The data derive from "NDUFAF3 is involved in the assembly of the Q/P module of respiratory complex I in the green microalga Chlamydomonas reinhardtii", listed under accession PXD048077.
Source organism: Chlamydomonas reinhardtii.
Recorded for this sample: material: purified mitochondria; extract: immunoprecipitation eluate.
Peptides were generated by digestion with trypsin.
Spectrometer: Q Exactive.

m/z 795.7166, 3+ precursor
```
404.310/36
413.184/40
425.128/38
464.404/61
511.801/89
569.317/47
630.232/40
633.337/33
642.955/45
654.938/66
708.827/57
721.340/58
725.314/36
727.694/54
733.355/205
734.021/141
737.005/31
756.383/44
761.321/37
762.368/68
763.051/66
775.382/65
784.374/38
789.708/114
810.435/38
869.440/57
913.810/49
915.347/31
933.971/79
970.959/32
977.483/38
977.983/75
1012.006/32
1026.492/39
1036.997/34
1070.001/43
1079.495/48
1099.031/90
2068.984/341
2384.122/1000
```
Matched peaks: y17 2068.984, prec-H2O+++ 789.708, y18++ 1099.031, y8++ 511.801, y15++ 933.971, y16++ isotope 977.983, y14++ 869.440, y9++ 569.317, b6-H2O 630.232, y17-NH3++ 1026.492, y6 810.435, y16++ 977.483, b7 761.321, y10++ 633.337
Peptide: TSQN(deam)SELNNMQDLVEDYKKK (0.75); or TSQ(deam)NSELNNMQDLVEDYKKK (0.20)
Positional isomers that this scan does not fully resolve.
From protein: Keratin, type II cytoskeletal 2 epidermal (KRT2, P35908); Position in protein: 248-267